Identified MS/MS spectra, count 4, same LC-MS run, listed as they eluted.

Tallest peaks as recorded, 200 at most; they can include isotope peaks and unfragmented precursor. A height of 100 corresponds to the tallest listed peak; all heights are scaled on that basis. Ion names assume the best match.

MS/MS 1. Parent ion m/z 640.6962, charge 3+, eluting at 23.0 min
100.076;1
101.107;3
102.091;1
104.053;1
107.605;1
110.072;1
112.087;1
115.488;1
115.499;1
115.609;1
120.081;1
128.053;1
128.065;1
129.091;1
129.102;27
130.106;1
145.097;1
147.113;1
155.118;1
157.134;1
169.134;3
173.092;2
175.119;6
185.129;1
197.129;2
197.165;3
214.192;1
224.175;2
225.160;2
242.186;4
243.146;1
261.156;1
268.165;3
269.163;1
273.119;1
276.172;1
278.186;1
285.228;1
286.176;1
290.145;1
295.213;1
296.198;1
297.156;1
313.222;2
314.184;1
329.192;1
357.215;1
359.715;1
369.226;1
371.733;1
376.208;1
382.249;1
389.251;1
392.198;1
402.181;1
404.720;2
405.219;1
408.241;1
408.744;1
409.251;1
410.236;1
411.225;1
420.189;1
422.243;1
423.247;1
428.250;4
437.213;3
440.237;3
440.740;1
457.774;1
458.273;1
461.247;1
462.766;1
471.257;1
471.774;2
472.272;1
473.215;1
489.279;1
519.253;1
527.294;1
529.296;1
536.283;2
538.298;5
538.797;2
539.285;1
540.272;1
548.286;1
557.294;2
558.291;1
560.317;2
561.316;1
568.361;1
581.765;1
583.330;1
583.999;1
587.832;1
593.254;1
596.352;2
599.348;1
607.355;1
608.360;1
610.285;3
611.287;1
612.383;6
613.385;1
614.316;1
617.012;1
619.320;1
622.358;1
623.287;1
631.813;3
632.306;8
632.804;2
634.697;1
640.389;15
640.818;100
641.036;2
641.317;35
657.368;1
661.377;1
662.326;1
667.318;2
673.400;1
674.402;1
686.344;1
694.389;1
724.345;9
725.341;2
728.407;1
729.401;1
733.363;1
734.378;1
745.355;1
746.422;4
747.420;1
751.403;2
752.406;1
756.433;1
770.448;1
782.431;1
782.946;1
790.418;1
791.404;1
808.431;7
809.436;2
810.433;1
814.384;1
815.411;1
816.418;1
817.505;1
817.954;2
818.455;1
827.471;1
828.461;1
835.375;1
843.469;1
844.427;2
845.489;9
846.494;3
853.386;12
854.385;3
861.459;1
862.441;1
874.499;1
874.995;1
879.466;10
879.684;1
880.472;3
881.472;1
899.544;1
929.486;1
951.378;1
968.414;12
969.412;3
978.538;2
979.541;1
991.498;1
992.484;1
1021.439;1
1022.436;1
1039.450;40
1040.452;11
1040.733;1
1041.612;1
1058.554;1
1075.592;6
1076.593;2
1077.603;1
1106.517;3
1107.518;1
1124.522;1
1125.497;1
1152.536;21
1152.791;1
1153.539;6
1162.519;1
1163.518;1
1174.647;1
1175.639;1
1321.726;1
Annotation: 101.107 (immonium K); 120.081 (immonium F); 129.102 (y1-H2O); 130.106 (y1-H2O M+1); 145.097 (a2); 147.113 (y1); 173.092 (b2); 243.146 (y2-H2O); 261.156 (y2); 268.165 (b3-H2O); 273.119 (internal AGGS); 286.176 (b3); 296.198 (internal VPV); 314.184 (internal ANK); 357.215 (b4); 376.208 (y7++); 389.251 (y3); 404.720 (y8++); 405.219 (y8++ M+1); 440.237 (y9++); 440.740 (y9++ M+1); 461.247 (internal ANKF); 462.766 (b9-H2O++); 471.257 (b5); 471.774 (b9++); 472.272 (b9++ M+1); 489.279 (internal NKFV); 529.296 (y11-H2O++); 538.298 (y11++); 538.797 (y11++ M+1); 583.330 (y17+++); 587.832 (y12++); 599.348 (b6); 607.355 (y5); 608.360 (y5 M+1); 617.012 (y18+++); 634.697 (precursor-H2O+++); 657.368 (b14++); 694.389 (y6); 728.407 (b7-H2O); 729.401 (b7-NH3); 734.378 (y7-NH3); 746.422 (b7); 747.420 (b7 M+1); 751.403 (y7); 752.406 (y7 M+1); 782.431 (y15++); 790.418 (y8-H2O); 791.404 (y8-NH3); 808.431 (y8); 809.436 (y8 M+1); 810.433 (y8 M+2); 817.954 (y16++); 818.455 (y16++ M+1); 827.471 (b8-H2O); 828.461 (b8-NH3); 845.489 (b8); 846.494 (b8 M+1); 861.459 (y9-H2O); 862.441 (y9-NH3); 874.499 (y17++); 874.995 (y17++ M+1); 879.466 (y9); 880.472 (y9 M+1); 881.472 (y9 M+2); 978.538 (y10); 979.541 (y10 M+1); 1041.612 (b10); 1058.554 (y11-NH3); 1075.592 (y11); 1076.593 (y11 M+1); 1077.603 (y11 M+2); 1174.647 (y12); 1321.726 (y13)
Best candidate: ATIANKFVPVAGGSAFKNK (firm)
Chemical formula: C88H142N24O24
Theoretical neutral mass: 1919.0629 Da
Bonds covered: 17 of 18
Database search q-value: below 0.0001
Precursor neutral mass: 1919.067 Da
Order not fixed by the main ion series: A15-F16
Probable second peptide in the scan: KLADEGMVFDR [z=2] - 175.119 (y1); 242.186 (b2); 290.145 (y2); 313.222 (b3); 428.250 (b4); 437.213 (y3); 536.283 (y4); 557.294 (b5); 614.316 (b6); 667.318 (y5); 724.345 (y6); 745.355 (b7); 844.427 (b8); 853.386 (y7); 968.414 (y8); 991.498 (b9); 1039.450 (y9); 1106.517 (b10); 1152.536 (y10)

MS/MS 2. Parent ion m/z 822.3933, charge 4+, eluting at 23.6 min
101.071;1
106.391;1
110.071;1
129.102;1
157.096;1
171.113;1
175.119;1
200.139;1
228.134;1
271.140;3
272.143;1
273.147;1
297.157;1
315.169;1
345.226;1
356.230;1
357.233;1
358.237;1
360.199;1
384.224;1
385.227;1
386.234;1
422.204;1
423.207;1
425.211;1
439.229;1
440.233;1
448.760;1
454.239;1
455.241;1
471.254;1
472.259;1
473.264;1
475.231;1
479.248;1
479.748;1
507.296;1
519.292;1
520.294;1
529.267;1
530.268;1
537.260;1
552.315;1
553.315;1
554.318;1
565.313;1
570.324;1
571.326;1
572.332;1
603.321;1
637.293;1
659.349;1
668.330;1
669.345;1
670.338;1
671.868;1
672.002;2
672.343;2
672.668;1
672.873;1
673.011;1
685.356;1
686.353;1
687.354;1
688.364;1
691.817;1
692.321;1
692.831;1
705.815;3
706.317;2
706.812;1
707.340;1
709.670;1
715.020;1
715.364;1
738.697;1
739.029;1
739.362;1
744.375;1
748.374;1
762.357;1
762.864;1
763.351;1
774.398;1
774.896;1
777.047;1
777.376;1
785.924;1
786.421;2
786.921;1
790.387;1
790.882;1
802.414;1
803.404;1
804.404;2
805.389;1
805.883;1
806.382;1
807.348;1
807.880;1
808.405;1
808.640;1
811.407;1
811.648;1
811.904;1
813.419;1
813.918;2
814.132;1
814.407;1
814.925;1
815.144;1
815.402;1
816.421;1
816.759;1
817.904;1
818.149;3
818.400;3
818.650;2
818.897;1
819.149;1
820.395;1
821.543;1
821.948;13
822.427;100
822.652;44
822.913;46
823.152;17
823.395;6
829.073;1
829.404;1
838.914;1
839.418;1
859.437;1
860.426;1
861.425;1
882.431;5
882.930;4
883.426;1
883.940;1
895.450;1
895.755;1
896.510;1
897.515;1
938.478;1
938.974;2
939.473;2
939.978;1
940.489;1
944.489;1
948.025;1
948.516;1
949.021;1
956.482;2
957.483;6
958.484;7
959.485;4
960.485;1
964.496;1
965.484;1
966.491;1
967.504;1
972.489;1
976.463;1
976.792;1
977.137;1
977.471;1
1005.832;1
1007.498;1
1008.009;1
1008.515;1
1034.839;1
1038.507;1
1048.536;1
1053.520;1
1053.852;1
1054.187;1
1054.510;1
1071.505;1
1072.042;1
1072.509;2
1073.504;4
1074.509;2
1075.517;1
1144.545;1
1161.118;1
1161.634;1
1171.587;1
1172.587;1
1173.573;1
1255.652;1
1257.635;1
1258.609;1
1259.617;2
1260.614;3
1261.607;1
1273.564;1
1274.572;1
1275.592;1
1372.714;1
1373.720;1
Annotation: 101.071 (a2); 110.071 (immonium H); 175.119 (y1); 315.169 (internal KDA); 360.199 (y3); 475.231 (y4); 603.321 (y5); 637.293 (b13++); 659.349 (y12++); 672.002 (y18+++); 705.815 (b14++); 706.317 (b14++ M+1); 715.020 (y19+++); 715.364 (y13-NH3++); 738.697 (y20+++); 739.029 (y20+++ M+1); 739.362 (y20+++ M+2); 762.357 (b15++); 762.864 (b15++ M+1); 774.398 (y14++); 774.896 (y14++ M+1); 777.047 (y21+++); 777.376 (y21+++ M+1); 803.404 (y7); 811.407 (b9-H2O); 817.904 (precursor-H2O++++); 818.149 (precursor-NH3++++); 818.400 (precursor-NH3++++ M+1); 818.650 (precursor-NH3++++ M+2); 818.897 (precursor-NH3++++ M+3); 838.914 (y15++); 839.418 (y15++ M+1); 882.431 (y16++); 882.930 (y16++ M+1); 883.426 (y16++ M+2); 938.974 (y17++); 939.473 (y17++ M+1); 939.978 (y17++ M+2); 976.463 (b28+++); 976.792 (b28+++ M+1); 1007.498 (y18++); 1053.520 (y29+++); 1053.852 (y29+++ M+1); 1054.187 (y29+++ M+2); 1072.042 (y19++); 1073.504 (b11); 1074.509 (b11 M+1); 1075.517 (b11 M+2); 1144.545 (b12); 1273.564 (b13); 1274.572 (b13 M+1)
Best candidate: GAGSTGRLEEDAEHISETERISASAEKDANR (firm)
Chemical formula: C131H216N44O55
Theoretical neutral mass: 3285.5458 Da
Bonds covered: 15 of 30
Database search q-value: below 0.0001
Precursor neutral mass: 3285.544 Da
Order not fixed by the main ion series: G1-A2, G3-E10, T18-E19, R20-S24, A25-E26, A29-N30
Probable second peptide in the scan: GVNISVDPGPADSVSAR [z=2] - 157.096 (b2); 271.140 (b3); 384.224 (b4); 471.254 (b5); 519.292 (y5); 570.324 (b6); 685.356 (b7); 956.482 (y10); 1071.505 (y11)

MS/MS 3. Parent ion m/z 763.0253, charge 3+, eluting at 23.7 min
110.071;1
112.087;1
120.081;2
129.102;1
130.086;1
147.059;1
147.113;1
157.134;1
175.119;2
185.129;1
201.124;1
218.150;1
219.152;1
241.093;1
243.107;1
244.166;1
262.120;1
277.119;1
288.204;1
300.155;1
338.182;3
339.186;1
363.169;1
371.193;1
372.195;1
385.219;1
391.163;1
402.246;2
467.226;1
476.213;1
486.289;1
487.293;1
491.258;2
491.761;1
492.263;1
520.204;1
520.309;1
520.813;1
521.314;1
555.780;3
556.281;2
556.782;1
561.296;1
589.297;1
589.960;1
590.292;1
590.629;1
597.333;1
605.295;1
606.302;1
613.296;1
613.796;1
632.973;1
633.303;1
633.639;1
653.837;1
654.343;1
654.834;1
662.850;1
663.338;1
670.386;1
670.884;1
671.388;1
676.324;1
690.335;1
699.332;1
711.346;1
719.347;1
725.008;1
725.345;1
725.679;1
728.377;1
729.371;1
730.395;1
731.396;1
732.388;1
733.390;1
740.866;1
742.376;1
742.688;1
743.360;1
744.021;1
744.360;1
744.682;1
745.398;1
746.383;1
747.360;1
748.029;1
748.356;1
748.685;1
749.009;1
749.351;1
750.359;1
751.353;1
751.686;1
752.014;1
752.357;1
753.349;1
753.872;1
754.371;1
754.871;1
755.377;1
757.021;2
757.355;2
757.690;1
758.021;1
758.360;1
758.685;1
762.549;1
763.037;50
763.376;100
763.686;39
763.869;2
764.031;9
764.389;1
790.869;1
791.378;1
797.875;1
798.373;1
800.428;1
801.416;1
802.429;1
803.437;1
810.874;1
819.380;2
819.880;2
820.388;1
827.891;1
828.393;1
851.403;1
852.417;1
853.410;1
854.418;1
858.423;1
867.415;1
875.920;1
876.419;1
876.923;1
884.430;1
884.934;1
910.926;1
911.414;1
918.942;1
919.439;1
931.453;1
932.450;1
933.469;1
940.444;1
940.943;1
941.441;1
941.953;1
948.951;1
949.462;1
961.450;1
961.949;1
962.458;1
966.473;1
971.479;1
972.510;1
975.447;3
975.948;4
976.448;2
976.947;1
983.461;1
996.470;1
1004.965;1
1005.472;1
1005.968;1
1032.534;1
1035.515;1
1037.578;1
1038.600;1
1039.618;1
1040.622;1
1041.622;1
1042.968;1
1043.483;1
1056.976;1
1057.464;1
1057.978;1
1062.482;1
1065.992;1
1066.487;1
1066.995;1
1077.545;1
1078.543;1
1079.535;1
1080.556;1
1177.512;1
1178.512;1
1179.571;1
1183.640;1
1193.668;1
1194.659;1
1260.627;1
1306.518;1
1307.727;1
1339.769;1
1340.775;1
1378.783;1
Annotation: 112.087 (immonium R-NH3); 120.081 (immonium F); 175.119 (y1); 262.120 (b3); 277.119 (internal FE); 300.155 (internal EIG); 338.182 (y2); 339.186 (y2 M+1); 363.169 (a4); 391.163 (b4); 467.226 (y3); 491.258 (y8++); 491.761 (y8++ M+1); 492.263 (y8++ M+2); 520.204 (b5); 555.780 (y9++); 556.281 (y9++ M+1); 556.782 (y9++ M+2); 613.296 (y10++); 613.796 (y10++ M+1); 725.008 (y18+++); 725.345 (y18+++ M+1); 725.679 (y18+++ M+2); 744.021 (y19+++); 744.360 (y19+++ M+1); 747.360 (y12-NH3++); 750.359 (y6-NH3); 757.021 (precursor-H2O+++); 757.355 (precursor-NH3+++); 757.690 (precursor-NH3+++ M+1); 758.021 (precursor-NH3+++ M+2); 758.360 (precursor-NH3+++ M+3); 790.869 (y13-NH3++); 791.378 (y13-NH3++ M+1); 819.380 (y14-NH3++); 819.880 (y14-NH3++ M+1); 820.388 (y14-NH3++ M+2); 827.891 (y14++); 828.393 (y14++ M+1); 851.403 (y7-NH3); 875.920 (y15-NH3++); 876.419 (y15-NH3++ M+1); 876.923 (y15-NH3++ M+2); 884.430 (y15++); 884.934 (y15++ M+1); 910.926 (b17++); 940.444 (y16-NH3++); 940.943 (y16-NH3++ M+1); 941.441 (y16-NH3++ M+2); 948.951 (y16++); 975.447 (b18++); 975.948 (b18++ M+1); 976.448 (b18++ M+2); 976.947 (b18++ M+3); 1004.965 (y17-NH3++); 1005.472 (y17-NH3++ M+1); 1005.968 (y17-NH3++ M+2); 1056.976 (b19++); 1062.482 (b10); 1177.512 (b11); 1178.512 (b11 M+1)
Best candidate: GGFEEIGSREDELTGSREYR (firm)
Chemical formula: C95H147N29O37
Theoretical neutral mass: 2286.0513 Da
Bonds covered: 12 of 19
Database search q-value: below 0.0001
Precursor neutral mass: 2286.054 Da
Order not fixed by the main ion series: G7-E10, L13-R17

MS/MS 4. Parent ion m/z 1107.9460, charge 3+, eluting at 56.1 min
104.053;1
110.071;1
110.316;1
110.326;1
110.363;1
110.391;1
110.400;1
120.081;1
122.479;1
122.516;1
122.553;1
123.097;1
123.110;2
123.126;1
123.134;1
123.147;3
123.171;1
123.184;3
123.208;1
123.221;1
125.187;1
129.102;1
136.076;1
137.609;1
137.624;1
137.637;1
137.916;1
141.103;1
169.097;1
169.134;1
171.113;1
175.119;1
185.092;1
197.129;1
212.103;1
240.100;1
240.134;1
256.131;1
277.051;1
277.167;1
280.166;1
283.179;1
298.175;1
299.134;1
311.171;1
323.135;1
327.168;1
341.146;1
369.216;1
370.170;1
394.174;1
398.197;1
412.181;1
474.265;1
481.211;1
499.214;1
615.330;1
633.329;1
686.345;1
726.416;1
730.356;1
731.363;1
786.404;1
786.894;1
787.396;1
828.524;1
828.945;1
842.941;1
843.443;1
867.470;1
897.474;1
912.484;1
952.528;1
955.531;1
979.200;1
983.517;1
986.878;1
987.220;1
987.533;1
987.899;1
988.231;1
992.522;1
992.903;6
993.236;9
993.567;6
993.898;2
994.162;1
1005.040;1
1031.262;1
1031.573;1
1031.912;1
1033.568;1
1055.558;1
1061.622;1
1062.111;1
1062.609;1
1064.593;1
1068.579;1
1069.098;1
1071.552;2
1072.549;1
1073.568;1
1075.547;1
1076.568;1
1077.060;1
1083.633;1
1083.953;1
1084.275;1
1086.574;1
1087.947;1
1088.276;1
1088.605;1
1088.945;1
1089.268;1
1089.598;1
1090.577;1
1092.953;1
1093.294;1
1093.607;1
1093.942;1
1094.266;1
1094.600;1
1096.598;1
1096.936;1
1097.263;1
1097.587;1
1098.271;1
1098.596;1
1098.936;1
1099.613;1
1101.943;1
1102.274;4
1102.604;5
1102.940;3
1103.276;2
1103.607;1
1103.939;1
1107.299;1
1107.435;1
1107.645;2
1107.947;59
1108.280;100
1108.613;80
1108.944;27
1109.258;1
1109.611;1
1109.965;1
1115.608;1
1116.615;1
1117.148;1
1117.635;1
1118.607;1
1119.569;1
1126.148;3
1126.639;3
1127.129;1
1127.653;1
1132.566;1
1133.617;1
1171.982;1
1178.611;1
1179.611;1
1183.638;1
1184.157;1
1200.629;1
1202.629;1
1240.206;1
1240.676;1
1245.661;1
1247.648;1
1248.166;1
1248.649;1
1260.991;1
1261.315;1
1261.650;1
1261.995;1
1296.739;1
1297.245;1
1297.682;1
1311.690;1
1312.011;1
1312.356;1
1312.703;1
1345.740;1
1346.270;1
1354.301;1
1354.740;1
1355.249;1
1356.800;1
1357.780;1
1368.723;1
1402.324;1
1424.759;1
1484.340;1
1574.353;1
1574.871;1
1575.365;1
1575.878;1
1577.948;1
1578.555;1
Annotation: 104.053 (immonium M); 175.119 (y1); 474.265 (y4); 615.330 (b5); 730.356 (b6); 731.363 (b6 M+1); 786.404 (b13++); 828.524 (y7); 842.941 (b14++); 843.443 (b14++ M+1); 983.517 (b17++); 992.903 (y27+++); 993.236 (y27+++ M+1); 993.567 (y27+++ M+2); 993.898 (y27+++ M+3); 1061.622 (y20++); 1068.579 (b19++); 1071.552 (b9); 1072.549 (b9 M+1); 1101.943 (precursor-H2O+++); 1102.274 (precursor-NH3+++); 1102.604 (precursor-NH3+++ M+1); 1102.940 (precursor-NH3+++ M+2); 1103.276 (precursor-NH3+++ M+3); 1107.947 (precursor+++); 1108.280 (precursor+++ M+1); 1108.613 (precursor+++ M+2); 1108.944 (precursor+++ M+3); 1117.148 (y21-H2O++); 1117.635 (y21-NH3++); 1126.148 (y21++); 1126.639 (y21++ M+1); 1183.638 (y22++); 1240.206 (y23++); 1240.676 (y12-NH3); 1247.648 (b23++); 1296.739 (y24++); 1297.245 (y24++ M+1); 1311.690 (b24++); 1345.740 (y25-NH3++); 1356.800 (y13); 1424.759 (b26++); 1574.353 (b29++)
Best candidate: MVDIRDILDENTRLPALVAASAEKLLGLER (good)
Chemical formula: C144H249N41O46S
Theoretical neutral mass: 3320.8126 Da
Bonds covered: 15 of 29
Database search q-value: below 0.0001
Precursor neutral mass: 3320.816 Da
Order not fixed by the main ion series: M1-D3, I4-R5, N11-R13, P15-L17, V18-A19, A20-E23, G27-E29

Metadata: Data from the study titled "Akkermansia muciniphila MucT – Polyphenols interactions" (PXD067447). The sample under study is from Akkermansia muciniphila ATCC BAA-835. Experimental condition: strain: MucT (ATCC BAA-835); material: cells; medium: basal medium; treatment: vehicle control; time: 21 h. Enzymatic digestion was performed using trypsin. MS/MS on Orbitrap Exploris 480, fragmentation by HCD.